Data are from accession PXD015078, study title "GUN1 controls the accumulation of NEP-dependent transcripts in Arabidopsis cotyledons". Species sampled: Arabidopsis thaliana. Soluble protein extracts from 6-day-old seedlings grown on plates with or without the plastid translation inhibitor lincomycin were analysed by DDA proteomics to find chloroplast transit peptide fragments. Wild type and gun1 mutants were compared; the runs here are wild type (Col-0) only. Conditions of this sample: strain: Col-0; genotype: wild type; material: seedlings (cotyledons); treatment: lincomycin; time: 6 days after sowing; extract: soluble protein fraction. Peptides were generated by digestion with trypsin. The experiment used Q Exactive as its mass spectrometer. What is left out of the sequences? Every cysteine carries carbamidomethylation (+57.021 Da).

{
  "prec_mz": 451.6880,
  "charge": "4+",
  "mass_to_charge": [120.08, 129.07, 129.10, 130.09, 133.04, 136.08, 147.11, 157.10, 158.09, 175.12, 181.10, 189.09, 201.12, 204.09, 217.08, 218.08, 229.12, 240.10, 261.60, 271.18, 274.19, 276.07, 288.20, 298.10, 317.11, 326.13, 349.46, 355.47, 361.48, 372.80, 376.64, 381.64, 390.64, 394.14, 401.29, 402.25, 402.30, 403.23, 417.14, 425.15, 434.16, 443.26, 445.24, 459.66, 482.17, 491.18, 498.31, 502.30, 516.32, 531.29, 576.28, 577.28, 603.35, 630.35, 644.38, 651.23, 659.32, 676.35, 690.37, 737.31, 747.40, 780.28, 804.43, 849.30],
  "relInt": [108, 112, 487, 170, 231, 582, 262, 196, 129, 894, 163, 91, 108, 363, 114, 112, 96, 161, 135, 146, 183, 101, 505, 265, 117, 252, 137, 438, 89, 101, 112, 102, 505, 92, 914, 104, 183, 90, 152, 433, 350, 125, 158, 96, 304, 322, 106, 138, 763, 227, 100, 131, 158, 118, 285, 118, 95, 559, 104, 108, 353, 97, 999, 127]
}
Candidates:
1. HCHSEESNM[Oxidation]CDLLR (0.99)
Mods: oxidation on M9
Chemical formula: C69H110N24O27S3
Monoisotopic mass: 1802.7134 Da
Mass error: +5.2 ppm
Backbone bonds with an ion: 12 of 13
Protein's organism: Arabidopsis thaliana
Measured neutral mass: 1802.723 Da
Residues whose order the peaks leave open: H1-C2
Fragment matches: 401.29 -> y3 | 175.12 -> y1 | 516.32 -> y4 | 676.35 -> y5 | 288.20 -> y2 | 390.64 -> b6 2+ | 425.15 -> b7-H2O 2+ | 434.16 -> b7 2+ | 491.18 -> b8 2+ | 482.17 -> b8-H2O 2+ | 298.10 -> b2 | 133.04 -> imm(C(cam)) | 417.14 -> b3-H2O | 271.18 -> y2-NH3 | 261.60 -> b4 2+ | 158.09 -> y1-NH3 | 849.30 -> b7-H2O | 651.23 -> b5 | 317.11 -> b5-H2O 2+ | 217.08 -> SE internal | 218.08 -> b3 2+ | 201.12 -> DL-CO internal | 498.31 -> y4-H2O | 381.64 -> b6-H2O 2+ | 276.07 -> CD internal | 780.28 -> b6 | 229.12 -> DL internal | 659.32 -> y5-NH3 | 189.09 -> SE-CO internal